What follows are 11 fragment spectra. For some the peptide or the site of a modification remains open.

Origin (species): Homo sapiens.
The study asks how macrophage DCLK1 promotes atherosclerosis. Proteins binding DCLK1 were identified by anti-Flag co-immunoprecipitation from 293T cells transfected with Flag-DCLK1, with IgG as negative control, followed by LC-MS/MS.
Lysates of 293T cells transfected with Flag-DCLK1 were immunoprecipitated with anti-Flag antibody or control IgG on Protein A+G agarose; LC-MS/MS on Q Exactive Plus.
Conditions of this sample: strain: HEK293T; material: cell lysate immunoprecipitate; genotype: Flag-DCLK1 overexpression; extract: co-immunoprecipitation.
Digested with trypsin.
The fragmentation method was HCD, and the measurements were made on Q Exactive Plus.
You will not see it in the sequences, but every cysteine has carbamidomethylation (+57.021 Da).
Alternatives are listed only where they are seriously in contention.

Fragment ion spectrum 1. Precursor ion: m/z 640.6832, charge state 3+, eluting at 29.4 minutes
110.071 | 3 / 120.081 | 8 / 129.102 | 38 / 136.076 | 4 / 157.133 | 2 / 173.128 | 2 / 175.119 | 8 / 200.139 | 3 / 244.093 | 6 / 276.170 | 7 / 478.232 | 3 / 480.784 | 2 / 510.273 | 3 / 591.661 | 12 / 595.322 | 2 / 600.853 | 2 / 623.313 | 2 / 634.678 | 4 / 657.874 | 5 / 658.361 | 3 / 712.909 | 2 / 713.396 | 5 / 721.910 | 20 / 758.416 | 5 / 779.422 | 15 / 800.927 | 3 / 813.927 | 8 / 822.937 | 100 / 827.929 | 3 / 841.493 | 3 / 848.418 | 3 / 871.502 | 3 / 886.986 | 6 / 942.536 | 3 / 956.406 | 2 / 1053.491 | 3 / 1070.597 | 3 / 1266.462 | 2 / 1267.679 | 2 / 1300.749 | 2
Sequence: FKSDQNLQTALELTRR - fairly high
Annotated peaks:
110.071 | 3 n/a / 120.081 | 8 imm F / 129.102 | 38 n/a / 136.076 | 4 n/a / 157.133 | 2 n/a / 173.128 | 2 n/a / 175.119 | 8 y1 / 200.139 | 3 n/a / 244.093 | 6 DQ internal / 276.170 | 7 b2 / 478.232 | 3 b4 / 480.784 | 2 n/a / 510.273 | 3 n/a / 591.661 | 12 y15+++ / 595.322 | 2 n/a / 600.853 | 2 y10++ / 623.313 | 2 n/a / 634.678 | 4 parent-H2O+++ / 657.874 | 5 y11++ / 658.361 | 3 n/a / 712.909 | 2 y12-H2O++ / 713.396 | 5 y12-NH3++ / 721.910 | 20 y12++ / 758.416 | 5 n/a / 779.422 | 15 y13++ / 800.927 | 3 n/a / 813.927 | 8 y14-H2O++ / 822.937 | 100 y14++ / 827.929 | 3 n/a / 841.493 | 3 y7-NH3 / 848.418 | 3 n/a / 871.502 | 3 n/a / 886.986 | 6 y15++ / 942.536 | 3 y8-NH3 / 956.406 | 2 n/a / 1053.491 | 3 n/a / 1070.597 | 3 y9-NH3 / 1266.462 | 2 n/a / 1267.679 | 2 n/a / 1300.749 | 2 n/a

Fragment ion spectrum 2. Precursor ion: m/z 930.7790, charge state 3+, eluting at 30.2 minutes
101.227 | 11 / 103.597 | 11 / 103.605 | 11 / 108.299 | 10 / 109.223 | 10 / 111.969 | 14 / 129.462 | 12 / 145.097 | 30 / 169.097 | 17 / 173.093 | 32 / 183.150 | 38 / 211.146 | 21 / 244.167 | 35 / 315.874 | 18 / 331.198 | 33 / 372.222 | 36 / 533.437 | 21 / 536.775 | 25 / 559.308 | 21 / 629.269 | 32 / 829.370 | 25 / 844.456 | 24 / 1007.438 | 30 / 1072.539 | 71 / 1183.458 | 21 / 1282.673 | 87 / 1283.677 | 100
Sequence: TAEEM[Oxidation]KATESGAQSAPLPMEGVDISPK - fairly high
Annotated peaks:
101.227 | 11 n/a / 103.597 | 11 n/a / 103.605 | 11 n/a / 108.299 | 10 n/a / 109.223 | 10 n/a / 111.969 | 14 n/a / 129.462 | 12 n/a / 145.097 | 30 a2 / 169.097 | 17 AP internal / 173.093 | 32 b2 / 183.150 | 38 PL-CO internal / 211.146 | 21 PL internal / 244.167 | 35 y2 / 315.874 | 18 n/a / 331.198 | 33 y3 / 372.222 | 36 n/a / 533.437 | 21 n/a / 536.775 | 25 y10++ / 559.308 | 21 y5 / 629.269 | 32 n/a / 829.370 | 25 n/a / 844.456 | 24 n/a / 1007.438 | 30 b9 / 1072.539 | 71 y10 / 1183.458 | 21 n/a / 1282.673 | 87 y12 / 1283.677 | 100 y12 isotope

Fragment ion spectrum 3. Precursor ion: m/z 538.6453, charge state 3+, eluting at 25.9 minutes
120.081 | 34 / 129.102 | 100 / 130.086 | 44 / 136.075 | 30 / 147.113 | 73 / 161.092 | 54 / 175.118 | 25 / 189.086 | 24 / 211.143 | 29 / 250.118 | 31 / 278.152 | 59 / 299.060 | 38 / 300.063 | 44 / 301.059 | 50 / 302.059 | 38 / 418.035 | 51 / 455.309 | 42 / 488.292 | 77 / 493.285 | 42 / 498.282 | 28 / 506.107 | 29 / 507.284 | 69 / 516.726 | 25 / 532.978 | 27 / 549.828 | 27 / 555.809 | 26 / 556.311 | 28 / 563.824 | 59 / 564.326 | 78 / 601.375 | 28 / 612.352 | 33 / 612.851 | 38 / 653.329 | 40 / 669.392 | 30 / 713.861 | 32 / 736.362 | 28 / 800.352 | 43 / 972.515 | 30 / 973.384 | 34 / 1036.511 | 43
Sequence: RGLKPSCTIIPLMK - fairly high
Annotated peaks:
120.081 | 34 n/a / 129.102 | 100 y1-H2O / 130.086 | 44 y1-NH3 / 136.075 | 30 n/a / 147.113 | 73 y1 / 161.092 | 54 n/a / 175.118 | 25 n/a / 189.086 | 24 n/a / 211.143 | 29 n/a / 250.118 | 31 n/a / 278.152 | 59 y2 / 299.060 | 38 n/a / 300.063 | 44 n/a / 301.059 | 50 n/a / 302.059 | 38 n/a / 418.035 | 51 n/a / 455.309 | 42 b4 / 488.292 | 77 y4 / 493.285 | 42 n/a / 498.282 | 28 b9-H2O++ / 506.107 | 29 n/a / 507.284 | 69 b9++ / 516.726 | 25 n/a / 532.978 | 27 parent-NH3+++ / 549.828 | 27 n/a / 555.809 | 26 n/a / 556.311 | 28 n/a / 563.824 | 59 b10++ / 564.326 | 78 b10++ isotope / 601.375 | 28 y5 / 612.352 | 33 b11++ / 612.851 | 38 b11++ isotope / 653.329 | 40 n/a / 669.392 | 30 n/a / 713.861 | 32 n/a / 736.362 | 28 n/a / 800.352 | 43 n/a / 972.515 | 30 n/a / 973.384 | 34 n/a / 1036.511 | 43 n/a

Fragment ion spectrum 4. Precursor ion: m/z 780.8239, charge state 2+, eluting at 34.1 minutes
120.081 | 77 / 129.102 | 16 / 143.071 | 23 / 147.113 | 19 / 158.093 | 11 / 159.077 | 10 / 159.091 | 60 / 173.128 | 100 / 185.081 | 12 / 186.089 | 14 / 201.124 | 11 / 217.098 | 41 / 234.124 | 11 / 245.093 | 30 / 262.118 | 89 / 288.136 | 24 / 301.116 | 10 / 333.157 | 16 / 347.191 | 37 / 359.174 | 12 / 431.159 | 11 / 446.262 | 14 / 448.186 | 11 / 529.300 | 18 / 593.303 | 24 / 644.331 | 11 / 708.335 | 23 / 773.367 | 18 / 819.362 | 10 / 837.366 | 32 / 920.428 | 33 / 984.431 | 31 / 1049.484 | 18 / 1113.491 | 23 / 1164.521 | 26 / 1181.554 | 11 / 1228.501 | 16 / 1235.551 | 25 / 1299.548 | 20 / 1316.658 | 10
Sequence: FNADEFEDM[Oxidation]VAEK - fairly high
Annotated peaks:
120.081 | 77 imm F / 129.102 | 16 y1-H2O / 143.071 | 23 n/a / 147.113 | 19 y1 / 158.093 | 11 NA-CO internal / 159.077 | 10 n/a / 159.091 | 60 n/a / 173.128 | 100 n/a / 185.081 | 12 n/a / 186.089 | 14 NA internal / 201.124 | 11 n/a / 217.098 | 41 n/a / 234.124 | 11 a2 / 245.093 | 30 b2-NH3 / 262.118 | 89 b2 / 288.136 | 24 n/a / 301.116 | 10 NAD internal / 333.157 | 16 b3 / 347.191 | 37 y3 / 359.174 | 12 n/a / 431.159 | 11 b4-NH3 / 446.262 | 14 y4 / 448.186 | 11 b4 / 529.300 | 18 y5-CH4SO / 593.303 | 24 y5 / 644.331 | 11 y6-CH4SO / 708.335 | 23 y6 / 773.367 | 18 y7-CH4SO / 819.362 | 10 y7-H2O / 837.366 | 32 y7 / 920.428 | 33 n/a / 984.431 | 31 y8 / 1049.484 | 18 y9-CH4SO / 1113.491 | 23 y9 / 1164.521 | 26 n/a / 1181.554 | 11 n/a / 1228.501 | 16 y10 / 1235.551 | 25 y11-CH4SO / 1299.548 | 20 y11 / 1316.658 | 10 n/a

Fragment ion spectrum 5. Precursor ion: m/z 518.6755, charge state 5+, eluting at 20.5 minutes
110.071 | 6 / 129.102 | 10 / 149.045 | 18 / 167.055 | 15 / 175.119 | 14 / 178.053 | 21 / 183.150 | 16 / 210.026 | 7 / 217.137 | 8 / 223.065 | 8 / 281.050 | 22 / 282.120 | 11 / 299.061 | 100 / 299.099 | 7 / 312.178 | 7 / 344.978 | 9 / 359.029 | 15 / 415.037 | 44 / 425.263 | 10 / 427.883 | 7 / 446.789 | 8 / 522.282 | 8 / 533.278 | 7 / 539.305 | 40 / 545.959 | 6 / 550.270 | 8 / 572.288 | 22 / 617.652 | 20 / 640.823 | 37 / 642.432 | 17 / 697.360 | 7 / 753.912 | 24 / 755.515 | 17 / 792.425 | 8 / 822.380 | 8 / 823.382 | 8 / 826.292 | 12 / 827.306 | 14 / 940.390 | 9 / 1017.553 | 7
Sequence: RVLATEDRSDHLIQTDTVNLHR - fairly high
Annotated peaks:
110.071 | 6 imm H / 129.102 | 10 n/a / 149.045 | 18 n/a / 167.055 | 15 n/a / 175.119 | 14 y1 / 178.053 | 21 n/a / 183.150 | 16 n/a / 210.026 | 7 n/a / 217.137 | 8 n/a / 223.065 | 8 n/a / 281.050 | 22 n/a / 282.120 | 11 n/a / 299.061 | 100 n/a / 299.099 | 7 n/a / 312.178 | 7 y2 / 344.978 | 9 n/a / 359.029 | 15 n/a / 415.037 | 44 n/a / 425.263 | 10 y3 / 427.883 | 7 n/a / 446.789 | 8 n/a / 522.282 | 8 y4-NH3 / 533.278 | 7 y9-H2O++ / 539.305 | 40 y4 / 545.959 | 6 n/a / 550.270 | 8 n/a / 572.288 | 22 b10++ / 617.652 | 20 b16+++ / 640.823 | 37 b11++ / 642.432 | 17 n/a / 697.360 | 7 b12++ / 753.912 | 24 b13++ / 755.515 | 17 n/a / 792.425 | 8 n/a / 822.380 | 8 n/a / 823.382 | 8 n/a / 826.292 | 12 n/a / 827.306 | 14 n/a / 940.390 | 9 n/a / 1017.553 | 7 n/a

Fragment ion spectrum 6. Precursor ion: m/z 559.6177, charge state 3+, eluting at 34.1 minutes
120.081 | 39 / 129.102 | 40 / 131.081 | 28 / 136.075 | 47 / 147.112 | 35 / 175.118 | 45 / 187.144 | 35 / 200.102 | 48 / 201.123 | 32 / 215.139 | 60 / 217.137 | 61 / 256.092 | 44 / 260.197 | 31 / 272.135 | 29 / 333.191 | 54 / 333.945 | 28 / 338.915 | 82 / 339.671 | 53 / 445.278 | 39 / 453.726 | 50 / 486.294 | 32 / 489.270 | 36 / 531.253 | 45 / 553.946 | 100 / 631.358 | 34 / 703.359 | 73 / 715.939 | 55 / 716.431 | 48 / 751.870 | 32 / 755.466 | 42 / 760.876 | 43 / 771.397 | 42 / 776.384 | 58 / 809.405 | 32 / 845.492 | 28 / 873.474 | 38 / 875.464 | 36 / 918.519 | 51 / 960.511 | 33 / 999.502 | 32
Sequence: RDSIVAELDREMSR - fairly high
Annotated peaks:
120.081 | 39 n/a / 129.102 | 40 n/a / 131.081 | 28 n/a / 136.075 | 47 n/a / 147.112 | 35 n/a / 175.118 | 45 y1 / 187.144 | 35 n/a / 200.102 | 48 n/a / 201.123 | 32 n/a / 215.139 | 60 n/a / 217.137 | 61 n/a / 256.092 | 44 n/a / 260.197 | 31 n/a / 272.135 | 29 b2 / 333.191 | 54 n/a / 333.945 | 28 n/a / 338.915 | 82 n/a / 339.671 | 53 y5++ / 445.278 | 39 n/a / 453.726 | 50 y7++ / 486.294 | 32 n/a / 489.270 | 36 n/a / 531.253 | 45 n/a / 553.946 | 100 parent-NH3+++ / 631.358 | 34 n/a / 703.359 | 73 y12++ / 715.939 | 55 n/a / 716.431 | 48 n/a / 751.870 | 32 b13++ / 755.466 | 42 n/a / 760.876 | 43 y13++ / 771.397 | 42 b7 / 776.384 | 58 n/a / 809.405 | 32 n/a / 845.492 | 28 n/a / 873.474 | 38 n/a / 875.464 | 36 n/a / 918.519 | 51 n/a / 960.511 | 33 n/a / 999.502 | 32 b9

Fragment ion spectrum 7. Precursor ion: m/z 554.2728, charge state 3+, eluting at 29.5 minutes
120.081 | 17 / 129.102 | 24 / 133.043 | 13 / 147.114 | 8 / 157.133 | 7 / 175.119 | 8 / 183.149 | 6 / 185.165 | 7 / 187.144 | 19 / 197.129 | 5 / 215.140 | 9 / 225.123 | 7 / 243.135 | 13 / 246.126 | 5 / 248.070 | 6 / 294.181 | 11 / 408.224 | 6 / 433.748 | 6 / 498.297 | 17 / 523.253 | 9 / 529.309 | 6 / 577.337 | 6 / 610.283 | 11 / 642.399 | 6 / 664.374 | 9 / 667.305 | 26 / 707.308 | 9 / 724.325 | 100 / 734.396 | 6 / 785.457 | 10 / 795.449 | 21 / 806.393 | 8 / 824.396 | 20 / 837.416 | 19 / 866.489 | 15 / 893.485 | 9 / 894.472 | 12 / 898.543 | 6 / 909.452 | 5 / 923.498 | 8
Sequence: SKLTFSCLGGSDNFK - high
Annotated peaks:
120.081 | 17 imm F / 129.102 | 24 y1-H2O / 133.043 | 13 imm C(cam) / 147.114 | 8 y1 / 157.133 | 7 n/a / 175.119 | 8 n/a / 183.149 | 6 n/a / 185.165 | 7 n/a / 187.144 | 19 LT-CO internal / 197.129 | 5 LT-H2O internal / 215.140 | 9 LT internal / 225.123 | 7 n/a / 243.135 | 13 n/a / 246.126 | 5 n/a / 248.070 | 6 SC internal / 294.181 | 11 y2 / 408.224 | 6 y3 / 433.748 | 6 n/a / 498.297 | 17 n/a / 523.253 | 9 y4 / 529.309 | 6 n/a / 577.337 | 6 b5 / 610.283 | 11 y5 / 642.399 | 6 n/a / 664.374 | 9 b6 / 667.305 | 26 y6 / 707.308 | 9 y7-NH3 / 724.325 | 100 y7 / 734.396 | 6 n/a / 785.457 | 10 n/a / 795.449 | 21 n/a / 806.393 | 8 b7-H2O / 824.396 | 20 b7 / 837.416 | 19 y8 / 866.489 | 15 n/a / 893.485 | 9 n/a / 894.472 | 12 n/a / 898.543 | 6 n/a / 909.452 | 5 n/a / 923.498 | 8 n/a

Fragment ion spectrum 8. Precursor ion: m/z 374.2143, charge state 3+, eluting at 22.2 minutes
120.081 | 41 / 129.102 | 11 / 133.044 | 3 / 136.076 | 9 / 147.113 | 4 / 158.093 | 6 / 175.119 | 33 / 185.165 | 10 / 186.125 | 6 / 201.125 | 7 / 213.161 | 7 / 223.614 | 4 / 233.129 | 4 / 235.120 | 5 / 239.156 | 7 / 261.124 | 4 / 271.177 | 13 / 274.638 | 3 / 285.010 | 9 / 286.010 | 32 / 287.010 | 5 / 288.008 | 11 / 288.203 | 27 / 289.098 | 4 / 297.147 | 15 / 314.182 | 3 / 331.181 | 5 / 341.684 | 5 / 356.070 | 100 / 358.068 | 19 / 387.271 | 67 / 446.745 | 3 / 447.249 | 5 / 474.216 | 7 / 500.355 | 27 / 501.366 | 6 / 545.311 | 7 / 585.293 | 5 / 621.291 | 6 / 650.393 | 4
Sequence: GKQCFLVLR - high
Annotated peaks:
120.081 | 41 imm F / 129.102 | 11 n/a / 133.044 | 3 imm C(cam) / 136.076 | 9 n/a / 147.113 | 4 n/a / 158.093 | 6 y1-NH3 / 175.119 | 33 y1 / 185.165 | 10 LV-CO internal / 186.125 | 6 b2 / 201.125 | 7 n/a / 213.161 | 7 LV internal / 223.614 | 4 n/a / 233.129 | 4 n/a / 235.120 | 5 n/a / 239.156 | 7 n/a / 261.124 | 4 n/a / 271.177 | 13 y2-NH3 / 274.638 | 3 n/a / 285.010 | 9 n/a / 286.010 | 32 n/a / 287.010 | 5 n/a / 288.008 | 11 n/a / 288.203 | 27 y2 / 289.098 | 4 QC internal / 297.147 | 15 n/a / 314.182 | 3 b3 / 331.181 | 5 n/a / 341.684 | 5 n/a / 356.070 | 100 n/a / 358.068 | 19 n/a / 387.271 | 67 y3 / 446.745 | 3 n/a / 447.249 | 5 n/a / 474.216 | 7 b4 / 500.355 | 27 y4 / 501.366 | 6 n/a / 545.311 | 7 n/a / 585.293 | 5 n/a / 621.291 | 6 n/a / 650.393 | 4 n/a

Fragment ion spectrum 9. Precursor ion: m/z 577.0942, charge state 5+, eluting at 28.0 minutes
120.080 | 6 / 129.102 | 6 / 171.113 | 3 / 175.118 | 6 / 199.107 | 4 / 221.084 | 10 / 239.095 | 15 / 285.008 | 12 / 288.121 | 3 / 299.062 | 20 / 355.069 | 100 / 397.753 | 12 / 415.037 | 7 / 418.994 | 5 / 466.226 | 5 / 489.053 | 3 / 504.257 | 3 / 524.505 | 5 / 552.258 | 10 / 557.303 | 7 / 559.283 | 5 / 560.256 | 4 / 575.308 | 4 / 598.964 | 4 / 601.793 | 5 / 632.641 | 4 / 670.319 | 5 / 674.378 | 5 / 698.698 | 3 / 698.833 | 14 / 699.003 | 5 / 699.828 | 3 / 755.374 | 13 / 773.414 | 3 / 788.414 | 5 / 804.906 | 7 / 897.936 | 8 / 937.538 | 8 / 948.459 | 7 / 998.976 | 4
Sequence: KTFPTVNPTTGEVIGHVAEGDRADVDR - fairly high
Annotated peaks:
120.080 | 6 imm F / 129.102 | 6 n/a / 171.113 | 3 n/a / 175.118 | 6 y1 / 199.107 | 4 n/a / 221.084 | 10 n/a / 239.095 | 15 n/a / 285.008 | 12 n/a / 288.121 | 3 n/a / 299.062 | 20 n/a / 355.069 | 100 n/a / 397.753 | 12 n/a / 415.037 | 7 n/a / 418.994 | 5 n/a / 466.226 | 5 y13+++ / 489.053 | 3 n/a / 504.257 | 3 n/a / 524.505 | 5 n/a / 552.258 | 10 y10++ / 557.303 | 7 b5-H2O / 559.283 | 5 n/a / 560.256 | 4 n/a / 575.308 | 4 b5 / 598.964 | 4 y17+++ / 601.793 | 5 y11++ / 632.641 | 4 y18+++ / 670.319 | 5 y12++ / 674.378 | 5 b6 / 698.698 | 3 n/a / 698.833 | 14 y13++ / 699.003 | 5 n/a / 699.828 | 3 n/a / 755.374 | 13 y14++ / 773.414 | 3 n/a / 788.414 | 5 n/a / 804.906 | 7 y15++ / 897.936 | 8 y17++ / 937.538 | 8 n/a / 948.459 | 7 y18++ / 998.976 | 4 y19++

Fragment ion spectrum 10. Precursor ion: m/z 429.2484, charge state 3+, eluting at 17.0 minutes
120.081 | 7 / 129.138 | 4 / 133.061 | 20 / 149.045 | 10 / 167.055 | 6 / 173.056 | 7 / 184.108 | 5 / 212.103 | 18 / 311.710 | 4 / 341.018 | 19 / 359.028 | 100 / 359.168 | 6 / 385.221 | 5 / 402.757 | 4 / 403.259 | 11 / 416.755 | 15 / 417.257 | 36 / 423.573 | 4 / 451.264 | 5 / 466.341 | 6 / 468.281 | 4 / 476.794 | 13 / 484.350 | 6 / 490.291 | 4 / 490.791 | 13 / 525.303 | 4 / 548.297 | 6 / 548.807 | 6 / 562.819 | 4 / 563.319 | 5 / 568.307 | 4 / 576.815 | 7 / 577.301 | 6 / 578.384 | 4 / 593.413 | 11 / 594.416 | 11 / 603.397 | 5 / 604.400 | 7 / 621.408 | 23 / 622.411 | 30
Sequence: RLDIAGRDITR - low
Annotated peaks:
120.081 | 7 n/a / 129.138 | 4 n/a / 133.061 | 20 n/a / 149.045 | 10 n/a / 167.055 | 6 n/a / 173.056 | 7 n/a / 184.108 | 5 b3-H2O++ / 212.103 | 18 n/a / 311.710 | 4 n/a / 341.018 | 19 n/a / 359.028 | 100 n/a / 359.168 | 6 n/a / 385.221 | 5 b3 / 402.757 | 4 n/a / 403.259 | 11 n/a / 416.755 | 15 n/a / 417.257 | 36 n/a / 423.573 | 4 parent-NH3+++ / 451.264 | 5 y8++ / 466.341 | 6 n/a / 468.281 | 4 n/a / 476.794 | 13 n/a / 484.350 | 6 n/a / 490.291 | 4 n/a / 490.791 | 13 n/a / 525.303 | 4 n/a / 548.297 | 6 n/a / 548.807 | 6 n/a / 562.819 | 4 n/a / 563.319 | 5 n/a / 568.307 | 4 n/a / 576.815 | 7 n/a / 577.301 | 6 n/a / 578.384 | 4 n/a / 593.413 | 11 n/a / 594.416 | 11 n/a / 603.397 | 5 n/a / 604.400 | 7 n/a / 621.408 | 23 n/a / 622.411 | 30 n/a

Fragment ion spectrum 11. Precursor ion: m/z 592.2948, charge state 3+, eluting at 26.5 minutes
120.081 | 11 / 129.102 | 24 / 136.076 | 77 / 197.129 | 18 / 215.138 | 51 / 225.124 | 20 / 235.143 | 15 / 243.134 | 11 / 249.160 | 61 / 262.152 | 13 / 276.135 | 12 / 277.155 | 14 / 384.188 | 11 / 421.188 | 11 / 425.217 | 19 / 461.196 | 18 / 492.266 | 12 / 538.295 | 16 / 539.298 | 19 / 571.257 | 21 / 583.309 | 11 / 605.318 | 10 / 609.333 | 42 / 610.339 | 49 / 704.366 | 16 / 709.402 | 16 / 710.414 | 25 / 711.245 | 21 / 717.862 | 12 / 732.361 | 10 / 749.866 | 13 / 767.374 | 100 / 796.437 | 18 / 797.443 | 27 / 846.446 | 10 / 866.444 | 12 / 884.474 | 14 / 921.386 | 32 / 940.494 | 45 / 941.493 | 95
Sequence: YLEEVM[Oxidation]KVPVYCTK - fairly high
Annotated peaks:
120.081 | 11 n/a / 129.102 | 24 y1-H2O / 136.076 | 77 imm Y / 197.129 | 18 n/a / 215.138 | 51 n/a / 225.124 | 20 n/a / 235.143 | 15 n/a / 243.134 | 11 n/a / 249.160 | 61 a2 / 262.152 | 13 n/a / 276.135 | 12 n/a / 277.155 | 14 b2 / 384.188 | 11 y6++ / 421.188 | 11 n/a / 425.217 | 19 y7-NH3++ / 461.196 | 18 n/a / 492.266 | 12 n/a / 538.295 | 16 n/a / 539.298 | 19 n/a / 571.257 | 21 y4 / 583.309 | 11 n/a / 605.318 | 10 n/a / 609.333 | 42 n/a / 610.339 | 49 n/a / 704.366 | 16 n/a / 709.402 | 16 n/a / 710.414 | 25 n/a / 711.245 | 21 n/a / 717.862 | 12 n/a / 732.361 | 10 n/a / 749.866 | 13 y12++ / 767.374 | 100 y6 / 796.437 | 18 n/a / 797.443 | 27 n/a / 846.446 | 10 n/a / 866.444 | 12 y7 / 884.474 | 14 n/a / 921.386 | 32 n/a / 940.494 | 45 n/a / 941.493 | 95 n/a